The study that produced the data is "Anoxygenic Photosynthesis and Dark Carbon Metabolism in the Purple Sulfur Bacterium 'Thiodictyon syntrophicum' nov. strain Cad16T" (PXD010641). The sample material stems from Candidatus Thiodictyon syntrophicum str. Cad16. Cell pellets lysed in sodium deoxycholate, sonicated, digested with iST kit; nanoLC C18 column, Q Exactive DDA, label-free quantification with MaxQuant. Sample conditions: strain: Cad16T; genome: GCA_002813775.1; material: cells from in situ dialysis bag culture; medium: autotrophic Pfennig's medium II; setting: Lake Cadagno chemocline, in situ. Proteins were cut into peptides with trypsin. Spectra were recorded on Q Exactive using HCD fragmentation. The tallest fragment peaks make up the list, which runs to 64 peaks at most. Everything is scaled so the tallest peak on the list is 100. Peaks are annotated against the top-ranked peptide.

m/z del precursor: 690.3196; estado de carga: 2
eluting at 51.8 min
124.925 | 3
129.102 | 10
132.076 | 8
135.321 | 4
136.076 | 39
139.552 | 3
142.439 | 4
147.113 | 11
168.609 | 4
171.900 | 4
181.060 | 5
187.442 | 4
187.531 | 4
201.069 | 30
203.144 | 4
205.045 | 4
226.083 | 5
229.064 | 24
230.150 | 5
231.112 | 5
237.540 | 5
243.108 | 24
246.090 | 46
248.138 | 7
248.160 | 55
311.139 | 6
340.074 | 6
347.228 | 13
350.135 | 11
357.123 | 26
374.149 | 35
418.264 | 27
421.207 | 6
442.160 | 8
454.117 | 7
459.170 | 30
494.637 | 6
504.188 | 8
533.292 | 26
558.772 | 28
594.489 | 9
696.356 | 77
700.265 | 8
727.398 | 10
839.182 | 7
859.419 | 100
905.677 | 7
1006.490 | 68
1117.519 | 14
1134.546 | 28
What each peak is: 147.113 -> y1 +K | 248.160 -> y2 +T | 347.228 -> y3 +V | 418.264 -> y4 +A | 533.292 -> y5 +D | 696.356 -> y6 +Y | 859.419 -> y7 +Y | 1006.490 -> y8 +F | 1134.546 -> y9 +Q | 246.090 -> b2 +MN | 374.149 -> b3 +Q | 129.102 -> y1-H2O | 230.150 -> y2-H2O | 421.207 -> y7-H2O^2+ | 1117.519 -> y9-NH3 | 558.772 -> y9-H2O^2+ | 229.064 -> b2-NH3 | 357.123 -> b3-NH3 | 504.188 -> b4-NH3 | 243.108 -> internal NQ | 311.139 -> internal FY | 350.135 -> internal YDA | 442.160 -> internal YYD | 136.076 -> imm. Y
Top hit: MNQFYYDAVTK 99%
Molecular formula: C63H90N14O19S | Matched intensity: 78% | Protein: Uncharacterized protein (THSYN_09020, A0A2K8U665) | Taxon: Candidatus Thiodictyon | Observed mass: 1378.625 Da